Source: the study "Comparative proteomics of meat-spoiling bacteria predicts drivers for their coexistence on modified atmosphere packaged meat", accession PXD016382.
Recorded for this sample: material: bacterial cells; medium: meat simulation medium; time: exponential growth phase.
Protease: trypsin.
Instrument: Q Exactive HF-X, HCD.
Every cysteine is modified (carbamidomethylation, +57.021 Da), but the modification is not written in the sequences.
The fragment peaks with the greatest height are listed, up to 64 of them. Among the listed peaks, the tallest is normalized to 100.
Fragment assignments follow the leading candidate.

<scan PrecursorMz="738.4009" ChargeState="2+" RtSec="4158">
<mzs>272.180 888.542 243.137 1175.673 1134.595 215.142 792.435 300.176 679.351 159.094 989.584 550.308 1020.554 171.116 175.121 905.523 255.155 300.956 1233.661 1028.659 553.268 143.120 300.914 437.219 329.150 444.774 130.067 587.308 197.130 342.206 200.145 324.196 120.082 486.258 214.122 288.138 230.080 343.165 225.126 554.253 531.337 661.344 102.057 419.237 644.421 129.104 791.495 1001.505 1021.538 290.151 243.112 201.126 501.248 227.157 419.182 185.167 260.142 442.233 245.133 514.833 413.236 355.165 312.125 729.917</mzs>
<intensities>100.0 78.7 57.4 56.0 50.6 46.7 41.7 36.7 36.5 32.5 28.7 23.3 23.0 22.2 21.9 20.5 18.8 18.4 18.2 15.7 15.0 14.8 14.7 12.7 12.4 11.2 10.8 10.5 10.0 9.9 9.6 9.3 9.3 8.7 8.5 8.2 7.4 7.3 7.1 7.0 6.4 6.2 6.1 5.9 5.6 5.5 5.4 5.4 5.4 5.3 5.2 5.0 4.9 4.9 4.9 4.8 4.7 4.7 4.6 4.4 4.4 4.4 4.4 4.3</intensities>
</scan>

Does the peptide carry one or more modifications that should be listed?
No modifications to list.

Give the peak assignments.
  175.121 y1 +R
  290.151 y2 +D
  437.219 y3 +F
  550.308 y4 +I
  679.351 y5 +E
  792.435 y6 +L
  905.523 y7 +L
  1020.554 y8 +D
  1134.595 y9 +N
  1233.661 y10 +V
  243.137 b2 +EL
  342.206 b3 +V
  661.344 y5-18
  225.126 b2-18
  324.196 b3-18
  553.268 b5-18
  554.253 b5-17
  102.057 a1
  215.142 a2
  214.122 int VN
  230.080 int ND
  329.150 int VND
  343.165 int NDL
  442.233 int LVND
  120.082 Imm-F

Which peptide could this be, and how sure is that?
ELVNDLLEIFDR
Estimated confidence: confident
Other contenders: none found